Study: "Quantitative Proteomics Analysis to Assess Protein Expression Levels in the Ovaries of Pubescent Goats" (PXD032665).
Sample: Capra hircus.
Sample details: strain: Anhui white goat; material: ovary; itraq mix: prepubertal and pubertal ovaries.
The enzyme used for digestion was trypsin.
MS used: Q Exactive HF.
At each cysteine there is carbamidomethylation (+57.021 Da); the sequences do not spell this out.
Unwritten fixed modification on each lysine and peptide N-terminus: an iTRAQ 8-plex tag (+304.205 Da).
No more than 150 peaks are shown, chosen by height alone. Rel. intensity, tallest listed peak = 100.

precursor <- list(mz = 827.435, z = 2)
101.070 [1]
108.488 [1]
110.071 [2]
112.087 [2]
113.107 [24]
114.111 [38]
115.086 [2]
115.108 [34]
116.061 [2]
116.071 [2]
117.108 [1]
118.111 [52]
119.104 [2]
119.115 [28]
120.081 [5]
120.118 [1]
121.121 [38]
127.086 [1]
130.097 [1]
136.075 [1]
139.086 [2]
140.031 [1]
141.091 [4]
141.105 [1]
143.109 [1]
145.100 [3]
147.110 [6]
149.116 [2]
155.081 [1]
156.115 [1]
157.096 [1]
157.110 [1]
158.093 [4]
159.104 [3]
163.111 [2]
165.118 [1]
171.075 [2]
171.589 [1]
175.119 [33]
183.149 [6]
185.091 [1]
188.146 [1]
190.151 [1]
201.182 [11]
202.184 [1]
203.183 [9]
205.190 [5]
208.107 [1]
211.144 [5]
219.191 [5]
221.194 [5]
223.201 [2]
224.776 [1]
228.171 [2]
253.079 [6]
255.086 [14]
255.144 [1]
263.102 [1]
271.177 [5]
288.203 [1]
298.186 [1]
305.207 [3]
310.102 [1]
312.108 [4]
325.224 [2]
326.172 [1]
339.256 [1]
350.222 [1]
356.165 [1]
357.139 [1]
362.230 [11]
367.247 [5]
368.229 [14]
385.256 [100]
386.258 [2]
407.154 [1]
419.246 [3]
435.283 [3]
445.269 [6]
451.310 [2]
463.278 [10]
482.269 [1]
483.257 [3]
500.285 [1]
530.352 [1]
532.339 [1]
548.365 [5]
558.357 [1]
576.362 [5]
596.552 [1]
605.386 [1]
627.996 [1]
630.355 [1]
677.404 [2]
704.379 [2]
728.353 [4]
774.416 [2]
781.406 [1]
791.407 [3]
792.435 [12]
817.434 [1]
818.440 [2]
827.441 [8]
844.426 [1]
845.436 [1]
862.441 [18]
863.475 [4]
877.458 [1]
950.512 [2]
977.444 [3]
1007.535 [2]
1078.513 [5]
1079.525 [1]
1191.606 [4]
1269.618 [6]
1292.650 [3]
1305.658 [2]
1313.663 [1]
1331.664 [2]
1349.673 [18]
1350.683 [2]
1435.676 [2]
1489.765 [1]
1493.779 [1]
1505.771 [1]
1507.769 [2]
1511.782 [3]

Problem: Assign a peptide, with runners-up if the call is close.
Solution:
- GTITDASGFDPLR 0.99

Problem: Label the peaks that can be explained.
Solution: [(175.119, "y1"), (288.203, "y2"), (385.256, "y3"), (500.285, "y4"), (704.379, "y6"), (791.407, "y7"), (862.441, "y8"), (1078.513, "y10"), (1191.606, "y11"), (1292.650, "y12"), (362.230, "b1"), (463.278, "b2"), (576.362, "b3"), (677.404, "b4"), (792.435, "b5"), (863.475, "b6"), (950.512, "b7"), (1007.535, "b8"), (1269.618, "b10"), (157.110, "y1-18"), (158.093, "y1-17"), (271.177, "y2-17"), (367.247, "y3-18"), (368.229, "y3-17"), (482.269, "y4-18"), (483.257, "y4-17"), (844.426, "y8-18"), (445.269, "b2-18"), (558.357, "b3-18"), (774.416, "b5-18"), (435.283, "a2"), (548.365, "a3"), (818.440, "parent-18^2"), (827.441, "parent^2"), (183.149, "internal PL-28"), (211.144, "internal PL"), (263.102, "internal FD"), (326.172, "internal DPL"), (407.154, "internal SGFD"), (112.087, "Imm-R-17"), (113.107, "reporter ion"), (114.111, "reporter ion"), (115.108, "reporter ion"), (117.108, "reporter ion"), (118.111, "reporter ion"), (119.104, "reporter ion"), (119.115, "reporter ion"), (120.118, "reporter ion"), (121.121, "reporter ion"), (386.258, "y3 iso1"), (1079.525, "y10 iso1")]

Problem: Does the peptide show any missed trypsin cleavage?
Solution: No missed cleavages.

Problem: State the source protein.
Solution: Annexin (A0A8C2R9A3), residues 198 to 210; the same sequence is also encoded elsewhere (other genes: 4).